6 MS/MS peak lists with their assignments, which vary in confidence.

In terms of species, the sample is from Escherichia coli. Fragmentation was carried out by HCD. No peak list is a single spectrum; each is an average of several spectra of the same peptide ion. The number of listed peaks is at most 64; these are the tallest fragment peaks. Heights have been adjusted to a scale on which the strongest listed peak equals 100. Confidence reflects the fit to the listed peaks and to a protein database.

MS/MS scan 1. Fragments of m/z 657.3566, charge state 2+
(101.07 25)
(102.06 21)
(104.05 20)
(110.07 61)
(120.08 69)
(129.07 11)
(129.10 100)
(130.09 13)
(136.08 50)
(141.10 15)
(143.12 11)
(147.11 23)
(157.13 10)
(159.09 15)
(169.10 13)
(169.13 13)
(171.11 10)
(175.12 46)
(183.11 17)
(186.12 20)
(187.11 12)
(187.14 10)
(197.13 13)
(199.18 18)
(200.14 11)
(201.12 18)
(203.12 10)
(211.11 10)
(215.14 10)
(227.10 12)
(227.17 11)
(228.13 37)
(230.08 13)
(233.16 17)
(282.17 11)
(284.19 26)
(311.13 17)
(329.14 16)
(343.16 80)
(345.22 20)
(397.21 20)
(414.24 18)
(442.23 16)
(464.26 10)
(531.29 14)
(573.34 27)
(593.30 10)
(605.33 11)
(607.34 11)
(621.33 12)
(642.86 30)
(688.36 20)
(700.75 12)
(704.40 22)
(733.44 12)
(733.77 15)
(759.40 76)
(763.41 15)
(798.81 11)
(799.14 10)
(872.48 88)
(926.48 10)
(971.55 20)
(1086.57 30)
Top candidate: LNDVIADLDAVR
Confidence in the match: 0.99
Bonds covered: 8 of 11; Source protein: tRNA modification GTPase MnmE (mnmE, P25522); Residues: 193-204
Fragment matches:
mz,ion
175.12,y1 +R
345.22,y3 +AV
573.34,y5 +LD
688.36,y6 +D
759.40,y7 +A
872.48,y8 +I
971.55,y9 +V
1086.57,y10 +D
228.13,b2 +LN
343.16,b3 +D
442.23,b4 +V
211.11,b2-NH3
200.14,a2
414.24,a4
329.14,internal NDV

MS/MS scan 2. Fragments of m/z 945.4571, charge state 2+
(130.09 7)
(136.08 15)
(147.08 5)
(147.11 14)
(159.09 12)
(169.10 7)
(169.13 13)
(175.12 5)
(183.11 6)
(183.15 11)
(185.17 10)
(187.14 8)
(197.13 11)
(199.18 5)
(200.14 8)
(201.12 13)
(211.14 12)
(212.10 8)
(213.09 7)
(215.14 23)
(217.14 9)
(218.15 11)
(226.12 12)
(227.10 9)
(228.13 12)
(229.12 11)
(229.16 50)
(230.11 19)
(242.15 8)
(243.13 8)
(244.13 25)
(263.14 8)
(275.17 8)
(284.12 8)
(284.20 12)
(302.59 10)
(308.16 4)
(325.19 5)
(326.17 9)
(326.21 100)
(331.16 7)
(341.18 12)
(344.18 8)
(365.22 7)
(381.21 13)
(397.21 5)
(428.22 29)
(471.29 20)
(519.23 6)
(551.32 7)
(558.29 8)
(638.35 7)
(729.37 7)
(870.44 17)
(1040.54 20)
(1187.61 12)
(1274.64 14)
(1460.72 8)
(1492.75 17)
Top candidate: LN[Deamidated]NSWSFGLGFDAVYAK
Confidence in the match: 0.55
Close rivals: LNN[Deamidated]SWSFGLGFDAVYAK (0.45)
Too few site-determining ions to place the modification firmly.
Fragment matches under the best match:
mz,ion
147.11,y1 +K
218.15,y2 +A
381.21,y3 +Y
551.32,y5 +AV
870.44,y8 +GFD
1040.54,y10 +GL
1187.61,y11 +F
1274.64,y12 +S
1460.72,y13 +W
229.12,b2 +LN[Deamidated]
130.09,y1-NH3
200.14,y2-H2O
201.12,a2
228.13,internal GLG
136.08,imm Y
159.09,imm W

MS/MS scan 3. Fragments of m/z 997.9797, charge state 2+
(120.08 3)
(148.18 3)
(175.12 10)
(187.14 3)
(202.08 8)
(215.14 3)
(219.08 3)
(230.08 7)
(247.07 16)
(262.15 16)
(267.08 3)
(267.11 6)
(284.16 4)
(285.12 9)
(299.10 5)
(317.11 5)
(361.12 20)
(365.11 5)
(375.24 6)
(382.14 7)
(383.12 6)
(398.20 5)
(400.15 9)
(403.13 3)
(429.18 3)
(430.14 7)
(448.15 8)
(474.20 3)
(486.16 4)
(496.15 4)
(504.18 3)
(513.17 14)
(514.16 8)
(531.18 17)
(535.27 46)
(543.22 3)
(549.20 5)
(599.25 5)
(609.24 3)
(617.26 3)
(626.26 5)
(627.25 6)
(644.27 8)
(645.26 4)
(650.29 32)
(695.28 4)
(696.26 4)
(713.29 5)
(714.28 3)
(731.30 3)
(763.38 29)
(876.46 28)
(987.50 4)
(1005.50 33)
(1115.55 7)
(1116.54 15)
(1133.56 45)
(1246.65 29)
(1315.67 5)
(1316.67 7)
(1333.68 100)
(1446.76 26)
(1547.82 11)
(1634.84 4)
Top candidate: MDNSTISLQELLDC[Carbamidomethyl]ISR
Confidence in the match: 0.99
Bonds covered: 15 of 16
Fragment matches:
mz,ion
175.12,y1 +R
262.15,y2 +S
375.24,y3 +I
535.27,y4 +C[Carbamidomethyl]
650.29,y5 +D
763.38,y6 +L
876.46,y7 +L
1005.50,y8 +E
1133.56,y9 +Q
1246.65,y10 +L
1333.68,y11 +S
1446.76,y12 +I
1547.82,y13 +T
1634.84,y14 +S
247.07,b2 +MD
361.12,b3 +N
448.15,b4 +S
549.20,b5 +T
987.50,y8-H2O
1115.55,y9-H2O
1116.54,y9-NH3
1315.67,y11-H2O
430.14,b4-H2O
531.18,b5-H2O
644.27,b6-H2O
731.30,b7-H2O
219.08,a2
187.14,internal TI-CO
202.08,internal NS
215.14,internal TI
230.08,internal DN
299.10,internal DNS-H2O
317.11,internal DNS
645.26,b6-H2O iso1
1316.67,y11-H2O iso1

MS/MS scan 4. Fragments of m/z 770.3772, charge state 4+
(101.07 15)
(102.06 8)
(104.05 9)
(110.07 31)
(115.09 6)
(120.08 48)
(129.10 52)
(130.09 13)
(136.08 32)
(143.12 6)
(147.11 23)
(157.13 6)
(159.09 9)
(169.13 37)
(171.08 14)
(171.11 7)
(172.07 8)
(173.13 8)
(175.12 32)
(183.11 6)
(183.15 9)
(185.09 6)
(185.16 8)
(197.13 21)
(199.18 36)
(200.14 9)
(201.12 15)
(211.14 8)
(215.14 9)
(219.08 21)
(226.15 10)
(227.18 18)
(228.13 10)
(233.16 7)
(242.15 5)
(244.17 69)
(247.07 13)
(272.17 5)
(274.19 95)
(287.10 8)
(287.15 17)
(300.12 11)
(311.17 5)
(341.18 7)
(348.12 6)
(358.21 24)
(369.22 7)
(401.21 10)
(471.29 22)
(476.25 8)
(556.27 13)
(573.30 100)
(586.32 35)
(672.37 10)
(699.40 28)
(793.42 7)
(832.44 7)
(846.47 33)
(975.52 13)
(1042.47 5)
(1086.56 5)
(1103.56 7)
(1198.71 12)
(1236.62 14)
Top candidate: LVNAQSALAANESAKDMTC[Carbamidomethyl]QEFIDLNPK
Confidence in the match: 0.90
Bonds covered: 8 of 27; Source protein: Acid stress chaperone HdeB (hdeB, P0AET2); Residues: 21-48
Fragment matches:
mz,ion
147.11,y1 +K
244.17,y2 +P
358.21,y3 +N
471.29,y4 +L
586.32,y5 +D
699.40,y6 +I
846.47,y7 +F
975.52,y8 +E
129.10,y1-H2O
130.09,y1-NH3
226.15,y2-H2O
341.18,y3-NH3
1086.56,y9-NH3
185.16,a2
348.12,internal DMT
101.07,imm Q
102.06,imm E
104.05,imm M
120.08,imm F

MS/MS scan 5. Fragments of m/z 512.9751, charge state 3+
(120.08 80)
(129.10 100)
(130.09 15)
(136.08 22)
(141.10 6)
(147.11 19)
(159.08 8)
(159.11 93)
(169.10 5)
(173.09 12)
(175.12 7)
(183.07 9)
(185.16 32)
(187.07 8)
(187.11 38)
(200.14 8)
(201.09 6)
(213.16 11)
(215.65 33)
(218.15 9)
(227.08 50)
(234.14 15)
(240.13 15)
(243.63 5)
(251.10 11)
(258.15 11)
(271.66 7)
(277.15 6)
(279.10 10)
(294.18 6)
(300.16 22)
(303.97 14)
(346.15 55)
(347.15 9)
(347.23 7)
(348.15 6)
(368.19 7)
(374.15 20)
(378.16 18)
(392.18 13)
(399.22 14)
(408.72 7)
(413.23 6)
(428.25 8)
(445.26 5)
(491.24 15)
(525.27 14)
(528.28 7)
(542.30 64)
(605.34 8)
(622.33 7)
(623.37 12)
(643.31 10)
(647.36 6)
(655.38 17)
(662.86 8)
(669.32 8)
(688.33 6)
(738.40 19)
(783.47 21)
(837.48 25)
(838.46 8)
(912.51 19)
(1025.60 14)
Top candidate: LVDAIIEKIPGVNR
Confidence in the match: 0.99
Bonds covered: 10 of 13; Source protein: PTS system galactitol-specific EIIC component (gatC, P69831); Residues: 193-206
Fragment matches:
mz,ion
175.12,y1 +R
445.26,y4 +GVN
542.30,y5 +P
271.66,y5(2+)
655.38,y6 +I
783.47,y7 +K
912.51,y8 +E
1025.60,y9 +I
605.34,y11(2+) +AI
662.86,y12(2+) +D
213.16,b2 +LV
399.22,b4 +DA
525.27,y5-NH3
185.16,a2
300.16,internal DAI
368.19,internal PGVN

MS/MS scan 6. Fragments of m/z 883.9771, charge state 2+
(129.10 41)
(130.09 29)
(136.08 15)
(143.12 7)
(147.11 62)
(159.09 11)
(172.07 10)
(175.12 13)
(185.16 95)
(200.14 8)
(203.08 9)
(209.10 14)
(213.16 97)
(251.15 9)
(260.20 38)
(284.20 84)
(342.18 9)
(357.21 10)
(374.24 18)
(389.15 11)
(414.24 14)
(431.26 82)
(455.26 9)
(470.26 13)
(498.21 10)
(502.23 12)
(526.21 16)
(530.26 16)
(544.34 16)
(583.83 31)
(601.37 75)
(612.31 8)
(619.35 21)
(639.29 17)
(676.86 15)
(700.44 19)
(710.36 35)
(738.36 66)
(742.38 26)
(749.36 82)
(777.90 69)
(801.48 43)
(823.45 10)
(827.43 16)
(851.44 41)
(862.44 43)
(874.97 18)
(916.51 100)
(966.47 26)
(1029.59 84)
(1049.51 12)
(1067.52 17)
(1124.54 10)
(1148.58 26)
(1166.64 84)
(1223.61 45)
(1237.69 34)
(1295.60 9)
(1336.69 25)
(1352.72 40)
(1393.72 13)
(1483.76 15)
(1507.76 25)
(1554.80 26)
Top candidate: LVAMDAHIDTVGIGNIK
Confidence in the match: 0.99
Bonds covered: 16 of 16; Source protein: Uncharacterized protein YgeY (ygeY, P65807); Residues: 75-91
Fragment matches:
mz,ion
147.11,y1 +K
260.20,y2 +I
374.24,y3 +N
431.26,y4 +G
544.34,y5 +I
601.37,y6 +G
700.44,y7 +V
801.48,y8 +T
916.51,y9 +D
1029.59,y10 +I
1166.64,y11 +H
583.83,y11(2+)
1237.69,y12 +A
619.35,y12(2+)
1352.72,y13 +D
676.86,y13(2+)
1483.76,y14 +M
742.38,y14(2+)
1554.80,y15 +A
777.90,y15(2+)
827.43,y16(2+) +V
213.16,b2 +LV
284.20,b3 +A
530.26,b5 +MD
738.36,b7 +AH
851.44,b8 +I
966.47,b9 +D
1067.52,b10 +T
1223.61,b12 +VG
612.31,b12(2+)
1336.69,b13 +I
1393.72,b14 +G
1507.76,b15 +N
129.10,y1-H2O
130.09,y1-NH3
357.21,y3-NH3
414.24,y4-NH3
1049.51,b10-H2O
1148.58,b11-H2O
185.16,a2
710.36,a7
823.45,a8
874.97,p-H2O(2+)
172.07,internal GN
203.08,internal AM
209.10,internal AH
251.15,internal HI
342.18,internal GIGN
389.15,internal AMDA